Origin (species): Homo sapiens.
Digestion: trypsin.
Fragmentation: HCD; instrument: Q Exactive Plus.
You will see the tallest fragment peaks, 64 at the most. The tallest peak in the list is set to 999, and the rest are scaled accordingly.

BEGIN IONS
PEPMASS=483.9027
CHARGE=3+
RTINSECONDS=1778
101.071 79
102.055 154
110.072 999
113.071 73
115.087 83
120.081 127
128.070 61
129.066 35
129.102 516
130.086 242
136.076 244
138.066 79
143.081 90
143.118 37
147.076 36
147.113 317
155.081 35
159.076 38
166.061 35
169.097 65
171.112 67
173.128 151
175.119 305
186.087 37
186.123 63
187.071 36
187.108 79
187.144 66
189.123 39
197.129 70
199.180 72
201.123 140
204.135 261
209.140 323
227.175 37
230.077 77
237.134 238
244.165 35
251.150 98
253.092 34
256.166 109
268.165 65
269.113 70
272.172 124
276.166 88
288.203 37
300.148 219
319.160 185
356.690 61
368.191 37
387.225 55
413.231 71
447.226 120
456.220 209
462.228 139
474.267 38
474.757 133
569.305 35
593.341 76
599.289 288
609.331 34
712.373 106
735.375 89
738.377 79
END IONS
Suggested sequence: HVLTAAHC(triox)IHDGK
Est. probability: 0.85
Alternative assignments: another sequence or form (confidence 0.15)
Precursor mass error: +2.2 ppm
Backbone bonds with an ion: 7 of 12
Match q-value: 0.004
Protein's organism: Homo sapiens
Neutral mass: 1448.686 Da
Order not fixed by the main ion series: H1-V2, L3-A6, H7-C8
Fragment annotation:
y1 +K	147.113
y2 +G	204.135
y3 +D	319.160
y4 +H	456.220
y5 +I	569.305
b2 +HV	237.134
b6	593.341
y1-H2O	129.102
y1-NH3	130.086
y2-H2O	186.123
y2-NH3	187.108
a2	209.140
imm. H	110.072